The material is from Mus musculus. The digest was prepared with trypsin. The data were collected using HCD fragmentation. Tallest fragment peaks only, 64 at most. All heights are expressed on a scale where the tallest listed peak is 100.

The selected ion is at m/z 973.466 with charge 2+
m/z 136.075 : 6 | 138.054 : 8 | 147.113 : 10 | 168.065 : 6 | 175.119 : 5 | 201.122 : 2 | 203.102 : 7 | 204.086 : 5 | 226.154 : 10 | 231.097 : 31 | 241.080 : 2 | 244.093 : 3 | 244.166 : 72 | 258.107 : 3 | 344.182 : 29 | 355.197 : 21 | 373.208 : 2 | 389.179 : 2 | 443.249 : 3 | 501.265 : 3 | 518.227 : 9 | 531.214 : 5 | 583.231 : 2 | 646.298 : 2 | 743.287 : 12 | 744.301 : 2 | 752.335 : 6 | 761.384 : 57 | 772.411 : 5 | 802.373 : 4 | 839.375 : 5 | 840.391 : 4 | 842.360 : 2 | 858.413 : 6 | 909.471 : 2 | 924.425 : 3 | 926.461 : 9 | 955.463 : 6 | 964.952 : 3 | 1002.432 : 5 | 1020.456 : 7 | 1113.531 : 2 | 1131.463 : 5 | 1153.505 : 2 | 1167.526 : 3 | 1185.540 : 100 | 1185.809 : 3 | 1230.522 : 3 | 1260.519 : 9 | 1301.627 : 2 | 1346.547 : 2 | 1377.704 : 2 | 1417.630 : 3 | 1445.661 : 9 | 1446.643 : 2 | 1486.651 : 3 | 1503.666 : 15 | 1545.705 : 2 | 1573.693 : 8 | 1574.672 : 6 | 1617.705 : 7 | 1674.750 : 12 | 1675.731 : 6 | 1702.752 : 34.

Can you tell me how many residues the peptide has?
Peptide length = 17 residues.

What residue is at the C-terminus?
Lysine (K)

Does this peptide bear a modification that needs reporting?
No, there is none to report.

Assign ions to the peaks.
147.11 y1 +K | 244.17 y2 +P | 373.21 y3 +E | 501.27 y4 +Q | 761.38 y6 +PY | 1020.46 y9 +GSD | 646.30 y11^2+ +RD | 1503.67 y13 +PD | 752.34 y13^2+ | 858.41 y15^2+ +IV | 231.10 b2 +TE | 344.18 b3 +I | 443.25 b4 +V | 926.46 b8 | 1185.54 b11 +GSD | 1445.66 b13 +PY | 1573.69 b14 +Q | 1702.75 b15 +E | 226.15 y2-18 | 355.20 y3-18 | 1486.65 y13-17 | 1167.53 b11-18 | 203.10 a2 | 1545.71 a14 | 1674.75 a15 | 964.95 parent-17^2+ | 258.11 internal QE | 389.18 internal PYQ | 518.23 internal PYQE | 136.08 imm. Y

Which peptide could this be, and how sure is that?
TEIVPDRDGSDPYQEPK
ID confidence: 0.99

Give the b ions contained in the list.
b2, b3, b4, b8, b11, b13, b14 and b15.

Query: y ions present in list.
y1, y2, y3, y4, y6, y9, y11, y13 and y15.

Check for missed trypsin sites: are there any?
1, after R7.